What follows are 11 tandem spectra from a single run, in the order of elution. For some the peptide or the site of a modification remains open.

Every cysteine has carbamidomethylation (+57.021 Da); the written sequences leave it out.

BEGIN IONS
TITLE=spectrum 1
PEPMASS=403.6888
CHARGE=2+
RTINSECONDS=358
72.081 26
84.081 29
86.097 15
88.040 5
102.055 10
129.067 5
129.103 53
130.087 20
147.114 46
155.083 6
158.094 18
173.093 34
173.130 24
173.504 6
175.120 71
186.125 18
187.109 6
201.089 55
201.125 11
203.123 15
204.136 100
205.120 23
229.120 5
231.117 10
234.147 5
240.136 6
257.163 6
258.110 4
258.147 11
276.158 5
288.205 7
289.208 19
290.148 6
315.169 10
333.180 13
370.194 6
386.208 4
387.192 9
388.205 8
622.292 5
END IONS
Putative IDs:
1. NASTEER | toss-up
Annotation:
y(1)	175.120
a(2)	158.094
immonium E	102.055

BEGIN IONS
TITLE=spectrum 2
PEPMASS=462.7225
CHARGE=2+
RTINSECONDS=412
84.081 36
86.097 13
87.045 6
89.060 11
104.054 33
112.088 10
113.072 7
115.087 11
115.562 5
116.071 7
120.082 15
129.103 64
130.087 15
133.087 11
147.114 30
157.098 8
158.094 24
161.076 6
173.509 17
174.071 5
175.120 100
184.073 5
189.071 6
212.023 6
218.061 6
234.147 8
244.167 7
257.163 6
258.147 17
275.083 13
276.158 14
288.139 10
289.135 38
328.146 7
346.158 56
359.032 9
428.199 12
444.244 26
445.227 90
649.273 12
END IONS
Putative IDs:
1. FKEEDEK | very likely
Modified residues: none | Intensity explained: 26%
Annotation:
y(1)-H2O	129.103
immonium K-NH3	84.081
y(1)	147.114
y(2)-H2O	258.147
immonium F	120.082
y(1)-NH3	130.087
y(2)	276.158
b(5)	649.273

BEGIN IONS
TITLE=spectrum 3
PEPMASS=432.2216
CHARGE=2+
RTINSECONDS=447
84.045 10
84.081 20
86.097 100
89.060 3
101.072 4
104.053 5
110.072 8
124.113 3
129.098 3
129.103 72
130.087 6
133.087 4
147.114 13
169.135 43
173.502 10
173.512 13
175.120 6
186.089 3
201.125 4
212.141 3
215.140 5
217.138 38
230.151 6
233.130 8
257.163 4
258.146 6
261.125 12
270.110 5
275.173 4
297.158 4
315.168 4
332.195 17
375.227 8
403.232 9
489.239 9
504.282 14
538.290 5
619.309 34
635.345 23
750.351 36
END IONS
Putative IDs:
1. IMDTAGQK | near certain
Modified residues: none | Intensity explained: 68%
Annotation:
immonium L/I	86.097
y(1)-H2O	129.103
a(2)	217.138
y(7)	750.351
y(6)	619.309
immonium K-NH3	84.081
y(3)	332.195
y(5)	504.282
y(1)	147.114
immonium Q-NH3	84.045
y(4)	403.232
y(2)-NH3	258.146
y(1)-NH3	130.087
immonium M	104.053
y(3)-NH3	315.168
y(2)	275.173
y(2)-H2O	257.163
immonium Q	101.072
int GQ	186.089

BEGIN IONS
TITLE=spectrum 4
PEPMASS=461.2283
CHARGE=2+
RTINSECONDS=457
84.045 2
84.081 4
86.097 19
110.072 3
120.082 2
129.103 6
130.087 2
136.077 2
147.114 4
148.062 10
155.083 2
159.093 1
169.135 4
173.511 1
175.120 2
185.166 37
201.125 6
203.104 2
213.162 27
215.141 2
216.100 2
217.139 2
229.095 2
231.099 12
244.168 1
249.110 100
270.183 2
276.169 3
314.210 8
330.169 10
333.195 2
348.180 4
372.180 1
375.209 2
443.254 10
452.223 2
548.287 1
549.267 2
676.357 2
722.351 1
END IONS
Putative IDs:
1. QASSSQWK | very likely
Modified residues: none | Intensity explained: 8%
Annotation:
y(1)-H2O	129.103
immonium K-NH3	84.081
y(1)	147.114
precursor-H2O^2	452.223
immonium Q-NH3	84.045
y(1)-NH3	130.087
y(2)	333.195
y(6)	722.351
immonium W	159.093
y(4)	548.287

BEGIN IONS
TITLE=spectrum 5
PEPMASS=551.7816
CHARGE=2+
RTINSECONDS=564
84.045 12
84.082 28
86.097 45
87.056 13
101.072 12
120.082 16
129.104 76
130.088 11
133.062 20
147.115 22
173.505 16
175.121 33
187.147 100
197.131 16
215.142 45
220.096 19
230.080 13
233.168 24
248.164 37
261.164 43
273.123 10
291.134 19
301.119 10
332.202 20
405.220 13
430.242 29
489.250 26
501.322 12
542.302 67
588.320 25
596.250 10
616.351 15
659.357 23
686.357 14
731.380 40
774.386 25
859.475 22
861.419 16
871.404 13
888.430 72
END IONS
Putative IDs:
1. QLDNTNEIR | very likely
Modified residues: none | Intensity explained: 12%
Annotation:
immonium L/I	86.097
y(1)	175.121
y(7)	861.419
immonium N	87.056
immonium E-H2O	84.045
a(1)	101.072

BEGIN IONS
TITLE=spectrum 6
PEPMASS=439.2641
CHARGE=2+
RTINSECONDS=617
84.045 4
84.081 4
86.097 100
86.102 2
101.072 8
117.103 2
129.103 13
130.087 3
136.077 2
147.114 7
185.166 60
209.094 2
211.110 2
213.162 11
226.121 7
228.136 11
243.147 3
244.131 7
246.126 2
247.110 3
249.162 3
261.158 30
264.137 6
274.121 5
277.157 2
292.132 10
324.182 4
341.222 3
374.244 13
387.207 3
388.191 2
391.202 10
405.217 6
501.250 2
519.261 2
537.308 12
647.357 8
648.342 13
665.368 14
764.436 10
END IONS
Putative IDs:
1. IVQYINK | near certain
Modified residues: none | Intensity explained: 89%
Annotation:
immonium L/I	86.097
a(2)	185.166
y(2)	261.158
y(5)	665.368
y(5)-NH3	648.342
y(1)-H2O	129.103
y(3)	374.244
y(4)	537.308
int VQ	228.136
b(2)	213.162
int VQY	391.202
int QY	292.132
y(6)	764.436
immonium Q	101.072
y(2)-NH3	244.131
y(1)	147.114
int QY-CO	264.137
int QYI	405.217
immonium Q-NH3	84.045
immonium K-NH3	84.081
int YI-CO	249.162
b(3)	341.222
y(2)-H2O	243.147
y(1)-NH3	130.087
immonium Y	136.077
int YI	277.157
int QYIN	519.261

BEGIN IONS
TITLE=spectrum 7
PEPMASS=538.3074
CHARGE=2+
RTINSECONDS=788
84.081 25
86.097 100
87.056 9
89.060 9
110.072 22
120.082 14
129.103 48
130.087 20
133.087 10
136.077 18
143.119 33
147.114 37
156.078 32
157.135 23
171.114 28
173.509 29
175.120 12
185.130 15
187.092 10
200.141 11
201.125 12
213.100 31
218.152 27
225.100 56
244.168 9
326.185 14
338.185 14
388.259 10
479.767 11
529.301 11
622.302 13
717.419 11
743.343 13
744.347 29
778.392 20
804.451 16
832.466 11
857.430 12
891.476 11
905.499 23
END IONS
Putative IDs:
1. VATSSLEQLK | near certain
Modified residues: none | Intensity explained: 44%
Annotation:
immonium L/I	86.097
y(1)-H2O	129.103
y(1)	147.114
a(2)	143.119
b(2)	171.114
immonium K-NH3	84.081
y(8)	905.499
y(1)-NH3	130.087
y(7)	804.451
y(9)-H2O^2	479.767
y(6)	717.419
precursor-H2O^2	529.301
y(3)	388.259
a(3)	244.168

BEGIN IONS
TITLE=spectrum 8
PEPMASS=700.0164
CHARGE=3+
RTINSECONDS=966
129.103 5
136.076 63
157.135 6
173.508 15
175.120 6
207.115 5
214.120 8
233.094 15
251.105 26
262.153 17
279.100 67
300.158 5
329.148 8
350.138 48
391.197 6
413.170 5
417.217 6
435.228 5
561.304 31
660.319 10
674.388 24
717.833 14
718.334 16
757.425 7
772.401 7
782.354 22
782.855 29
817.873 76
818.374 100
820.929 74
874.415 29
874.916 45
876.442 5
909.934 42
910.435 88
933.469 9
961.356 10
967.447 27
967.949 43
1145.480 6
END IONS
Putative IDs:
1. VNDEPPIEESEDNKLLEK | toss-up
Annotation:
y(14)^2	820.929
b(17)-NH3^2	967.949
b(17)-H2O^2	967.447
b(3)	329.148
b(2)	214.120
y(13)^2	772.401
y(1)-H2O	129.103
y(15)-H2O^2	876.442

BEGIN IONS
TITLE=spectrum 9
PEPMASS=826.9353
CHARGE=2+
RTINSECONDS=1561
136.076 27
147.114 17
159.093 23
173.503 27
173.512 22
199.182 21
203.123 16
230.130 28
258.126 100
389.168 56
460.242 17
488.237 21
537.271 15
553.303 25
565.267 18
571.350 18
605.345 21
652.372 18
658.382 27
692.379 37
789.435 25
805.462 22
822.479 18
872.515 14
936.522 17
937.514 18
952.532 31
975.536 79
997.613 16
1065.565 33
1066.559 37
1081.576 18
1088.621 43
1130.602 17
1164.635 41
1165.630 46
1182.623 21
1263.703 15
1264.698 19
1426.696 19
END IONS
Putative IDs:
1. LLDETEFLSPYGIR | near certain
Modified residues: none | Intensity explained: 20%
Annotation:
y(6)	692.379
y(8)	952.532
immonium Y	136.076
y(7)	805.462
y(10)	1182.623
y(5)	605.345
a(2)	199.182
y(12)	1426.696
y(9)	1081.576

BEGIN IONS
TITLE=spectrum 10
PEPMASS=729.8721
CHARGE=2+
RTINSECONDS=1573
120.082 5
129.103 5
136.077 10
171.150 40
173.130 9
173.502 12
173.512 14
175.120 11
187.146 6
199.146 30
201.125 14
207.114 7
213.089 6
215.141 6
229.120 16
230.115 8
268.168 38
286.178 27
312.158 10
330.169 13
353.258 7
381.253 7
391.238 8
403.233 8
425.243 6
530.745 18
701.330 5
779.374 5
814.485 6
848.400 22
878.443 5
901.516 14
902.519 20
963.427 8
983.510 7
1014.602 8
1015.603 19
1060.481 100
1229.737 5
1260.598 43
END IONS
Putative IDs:
1. VVSLPDFYTFDR | near certain
Modified residues: none | Intensity explained: 65%
Annotation:
y(8)	1060.481
y(10)	1260.598
a(2)	171.150
b(3)-H2O	268.168
b(2)	199.146
b(3)	286.178
y(6)	848.400
y(8)^2	530.745
int SL	201.125
y(1)	175.120
immonium Y	136.077
int SL-CO	173.130
y(7)	963.427
b(4)-H2O	381.253
int PD	213.089
immonium F	120.082
y(5)	701.330

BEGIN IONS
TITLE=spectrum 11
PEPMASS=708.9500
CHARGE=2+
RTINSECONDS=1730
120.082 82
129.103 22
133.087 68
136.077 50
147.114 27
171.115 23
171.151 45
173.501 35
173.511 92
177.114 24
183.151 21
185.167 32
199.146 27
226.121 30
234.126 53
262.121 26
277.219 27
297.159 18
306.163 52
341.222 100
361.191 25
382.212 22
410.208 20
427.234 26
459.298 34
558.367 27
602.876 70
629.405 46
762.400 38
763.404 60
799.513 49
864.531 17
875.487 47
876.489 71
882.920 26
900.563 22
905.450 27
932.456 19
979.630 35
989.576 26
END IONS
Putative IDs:
1. LVPQAILDLIPPK | very likely
Modified residues: none | Intensity explained: 18%
Annotation:
y(3)	341.222
y(11)^2	602.876
y(9)	979.630
a(2)	185.167
y(1)	147.114
y(1)-H2O	129.103

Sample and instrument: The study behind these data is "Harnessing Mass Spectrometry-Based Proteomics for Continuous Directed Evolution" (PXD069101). The sample was obtained from Saccharomyces cerevisiae. Yeast OrthoRep populations carrying the Arabidopsis methionine synthases AtMS1 or AtMS2 were continuously evolved under rising selenomethionine in methionine-free medium. Label-free untargeted proteomics compared evolved with unevolved (starter) populations of each enzyme to assess target enzyme abundance and host methionine metabolic adaptation. Conditions of this sample: method: nano C18 LC, Orbitrap Fusion DDA, label-free. The proteins underwent trypsin digestion. The fragments were produced by HCD.